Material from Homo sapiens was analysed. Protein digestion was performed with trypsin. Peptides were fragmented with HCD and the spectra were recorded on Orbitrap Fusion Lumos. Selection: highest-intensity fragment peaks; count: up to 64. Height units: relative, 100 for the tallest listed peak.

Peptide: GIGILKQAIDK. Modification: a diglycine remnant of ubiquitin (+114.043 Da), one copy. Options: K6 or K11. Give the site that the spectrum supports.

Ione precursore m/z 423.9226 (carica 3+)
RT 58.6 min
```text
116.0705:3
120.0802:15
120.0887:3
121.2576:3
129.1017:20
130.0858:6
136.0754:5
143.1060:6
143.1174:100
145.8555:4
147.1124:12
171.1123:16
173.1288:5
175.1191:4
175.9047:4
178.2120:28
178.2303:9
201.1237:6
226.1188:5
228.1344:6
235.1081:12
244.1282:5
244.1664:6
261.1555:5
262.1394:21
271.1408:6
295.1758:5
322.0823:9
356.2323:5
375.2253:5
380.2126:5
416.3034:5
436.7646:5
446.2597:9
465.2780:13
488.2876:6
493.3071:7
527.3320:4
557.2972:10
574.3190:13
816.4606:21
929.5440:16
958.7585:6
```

GIGILK[GG]QAIDK, modified at K6. Putting the modification on K6 matches y1 at 147.1124, y2 at 262.1394 and y5 at 574.3190; putting it on K11 does not.

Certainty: 99%
Interpreted peaks: 147.1124 = y1; 262.1394 = y2; 375.2253 = y3; 446.2597 = y4; 574.3190 = y5; 816.4606 = y6; 929.5440 = y7; 465.2780 = y7 2+; 171.1123 = b2; 228.1344 = b3; 129.1017 = y1-H2O; 130.0858 = y1-NH3; 244.1282 = y2-H2O; 557.2972 = y5-NH3; 143.1174 = a2; 356.2323 = int. LK[GG]